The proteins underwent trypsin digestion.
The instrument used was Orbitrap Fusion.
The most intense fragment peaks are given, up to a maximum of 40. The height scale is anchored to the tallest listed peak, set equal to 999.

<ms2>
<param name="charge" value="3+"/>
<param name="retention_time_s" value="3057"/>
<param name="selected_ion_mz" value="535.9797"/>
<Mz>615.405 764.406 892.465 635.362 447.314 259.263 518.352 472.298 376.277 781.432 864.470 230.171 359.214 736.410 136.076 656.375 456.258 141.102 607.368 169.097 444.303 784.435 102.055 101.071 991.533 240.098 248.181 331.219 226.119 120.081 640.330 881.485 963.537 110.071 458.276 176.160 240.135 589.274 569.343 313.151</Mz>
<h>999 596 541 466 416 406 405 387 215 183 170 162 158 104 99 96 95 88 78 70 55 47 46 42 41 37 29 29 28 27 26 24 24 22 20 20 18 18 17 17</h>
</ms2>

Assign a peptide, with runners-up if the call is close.
  [+229.1629]-ELYEQVPAAK[+229.1629] [confident, 99%]

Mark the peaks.
mz,ion
101.071,immonium Q
102.055,immonium E
136.076,immonium Y
141.102,internal PA-CO
169.097,internal PA
230.171,cleaved tag
240.135,internal PAA
331.219,a(1)
359.214,b(1)
376.277,y(1)
444.303,a(2)
447.314,y(2)
472.298,b(2)
518.352,y(3)
607.368,a(3)
615.405,y(4)
635.362,b(3)
736.410,a(4)
764.406,b(4)
864.470,a(5)
892.465,b(5)
963.537,a(6)
991.533,b(6)

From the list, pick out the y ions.
y1, y2, y3 and y4.

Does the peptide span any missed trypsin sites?
Missed cleavages: none.

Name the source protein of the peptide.
Malonyl CoA-acyl carrier protein transacylase (fabD, P71019), residues 21 to 30.

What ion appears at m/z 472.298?
What appears at m/z 472.298 is b(2), namely the first 2 residues (EL), charge 1+.